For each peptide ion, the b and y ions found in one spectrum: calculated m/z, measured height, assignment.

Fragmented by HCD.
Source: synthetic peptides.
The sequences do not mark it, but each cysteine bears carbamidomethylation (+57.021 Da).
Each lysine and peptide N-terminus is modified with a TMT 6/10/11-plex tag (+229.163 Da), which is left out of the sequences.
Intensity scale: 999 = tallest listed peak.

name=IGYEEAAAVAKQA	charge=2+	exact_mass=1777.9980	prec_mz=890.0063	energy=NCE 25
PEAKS
343.25 ... 410 <b1>
400.28 ... 90 <b2>
563.34 ... 230 <b3>
575.37 ... 210 <y3>
646.41 ... 300 <y4>
692.38 ... 230 <b4>
745.48 ... 170 <y5>
781.45 ... 909 <b11^2+>
816.51 ... 200 <y6>
821.42 ... 260 <b5>
845.48 ... 999 <b12^2+>
887.55 ... 170 <y7>
892.46 ... 200 <b6>
958.59 ... 240 <y8>
963.50 ... 250 <b7>
1034.54 ... 190 <b8>
1087.63 ... 220 <y9>
1133.60 ... 300 <b9>
1204.64 ... 130 <b10>
1436.76 ... 310 <y12>
$$$$

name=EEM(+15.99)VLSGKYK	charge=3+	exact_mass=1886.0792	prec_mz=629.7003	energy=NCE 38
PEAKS
359.21 ... 999 <b1>
376.28 ... 669 <y1>
448.80 ... 140 <y3^2+>
477.31 ... 649 <y4^2+>
488.26 ... 799 <b2>
520.83 ... 649 <y5^2+>
539.34 ... 599 <y2>
577.37 ... 639 <y6^2+>
626.91 ... 589 <y7^2+>
635.29 ... 180 <b3>
674.88 ... 80 <b8^2+>
700.42 ... 60 <y8^2+>
734.36 ... 130 <b4>
764.94 ... 60 <y9^2+>
953.62 ... 120 <y4>
1040.65 ... 210 <y5>
1153.73 ... 100 <y6>
1252.80 ... 30 <y7>
$$$$

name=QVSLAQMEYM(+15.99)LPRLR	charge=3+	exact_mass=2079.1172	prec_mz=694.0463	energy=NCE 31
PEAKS
175.12 ... 999 <y1>
271.18 ... 250 <y4^2+>
358.23 ... 500 <b1>
457.30 ... 250 <b2>
482.77 ... 500 <y7^2+>
541.36 ... 250 <y4>
544.33 ... 500 <b3>
657.41 ... 999 <b4>
728.45 ... 999 <b5>
856.51 ... 749 <b6>
1116.59 ... 250 <b8>
$$$$

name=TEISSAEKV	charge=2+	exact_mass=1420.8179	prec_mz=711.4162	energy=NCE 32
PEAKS
331.22 ... 500 <b1>
460.26 ... 999 <b2>
475.34 ... 666 <y2>
573.34 ... 500 <b3>
604.39 ... 166 <y3>
652.88 ... 666 <b8^2+>
660.38 ... 333 <b4>
675.42 ... 333 <y4>
747.41 ... 166 <b5>
762.46 ... 333 <y5>
818.45 ... 166 <b6>
849.49 ... 833 <y6>
947.49 ... 333 <b7>
962.57 ... 500 <y7>
1091.61 ... 333 <y8>
$$$$

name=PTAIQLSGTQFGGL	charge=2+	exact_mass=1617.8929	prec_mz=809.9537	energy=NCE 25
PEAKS
132.10 ... 140 <y1>
189.12 ... 260 <y2>
246.14 ... 140 <y3>
393.21 ... 759 <y4>
499.31 ... 340 <b3>
612.39 ... 619 <b4>
740.45 ... 799 <b5>
853.53 ... 999 <b6>
940.57 ... 719 <b7>
997.59 ... 230 <b8>
1098.64 ... 380 <b9>
1226.69 ... 549 <b10>
$$$$

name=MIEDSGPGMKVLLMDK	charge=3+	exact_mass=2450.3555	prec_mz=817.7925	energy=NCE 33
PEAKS
361.21 ... 548 <b1>
376.28 ... 999 <y1>
474.29 ... 258 <b2>
491.30 ... 226 <y2>
603.34 ... 226 <b3>
622.34 ... 354 <y3>
652.92 ... 97 <y7^2+>
718.36 ... 677 <b4>
735.43 ... 354 <y4>
752.90 ... 387 <b10^2+>
795.48 ... 161 <y10^2+>
802.43 ... 322 <b11^2+>
805.40 ... 161 <b5>
823.99 ... 97 <y11^2+>
848.51 ... 322 <y5>
858.98 ... 258 <b12^2+>
862.42 ... 193 <b6>
867.51 ... 419 <y12^2+>
915.52 ... 161 <b13^2+>
925.02 ... 64 <y13^2+>
947.58 ... 226 <y6>
981.04 ... 97 <b14^2+>
989.54 ... 129 <y14^2+>
1016.49 ... 129 <b8>
1038.55 ... 290 <b15^2+>
1046.08 ... 161 <y15^2+>
1492.90 ... 32 <y9>
$$$$

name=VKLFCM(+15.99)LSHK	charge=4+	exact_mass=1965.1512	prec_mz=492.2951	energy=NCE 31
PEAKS
257.17 ... 719 <y2^2+>
300.69 ... 360 <y3^2+>
329.24 ... 30 <b1>
343.75 ... 90 <b2^2+>
357.23 ... 60 <y4^2+>
376.28 ... 799 <y1>
400.29 ... 350 <b3^2+>
430.75 ... 20 <y5^2+>
473.83 ... 709 <b4^2+>
510.76 ... 20 <y6^2+>
513.33 ... 999 <y2>
530.97 ... 70 <b9^3+>
546.65 ... 30 <y9^3+>
553.84 ... 749 <b5^2+>
584.30 ... 10 <y7^2+>
600.37 ... 729 <y3>
627.36 ... 699 <b6^2+>
640.84 ... 20 <y8^2+>
683.90 ... 240 <b7^2+>
713.45 ... 120 <y4>
727.42 ... 230 <b8^2+>
795.95 ... 20 <b9^2+>
$$$$

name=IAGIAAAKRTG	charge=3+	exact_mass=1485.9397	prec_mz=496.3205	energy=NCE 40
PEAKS
177.09 ... 80 <y2>
333.19 ... 70 <y3>
343.25 ... 370 <b1>
381.25 ... 40 <y5^2+>
414.29 ... 230 <b2>
416.76 ... 40 <y6^2+>
452.28 ... 60 <y7^2+>
471.31 ... 999 <b3>
508.82 ... 50 <y8^2+>
537.34 ... 150 <y9^2+>
572.85 ... 519 <y10^2+>
577.89 ... 190 <b8^2+>
584.40 ... 589 <b4>
655.43 ... 380 <b5>
726.47 ... 130 <b6>
761.48 ... 50 <y5>
797.51 ... 60 <b7>
832.52 ... 90 <y6>
903.56 ... 180 <y7>
1016.64 ... 30 <y8>
1073.66 ... 70 <y9>
1144.70 ... 110 <y10>
$$$$

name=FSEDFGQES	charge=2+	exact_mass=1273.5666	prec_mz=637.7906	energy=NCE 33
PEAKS
106.05 ... 70 <y1>
235.09 ... 40 <y2>
377.24 ... 70 <b1>
464.27 ... 60 <b2>
593.31 ... 120 <b3>
708.34 ... 999 <b4>
855.41 ... 440 <b5>
912.43 ... 330 <b6>
1040.49 ... 260 <b7>
$$$$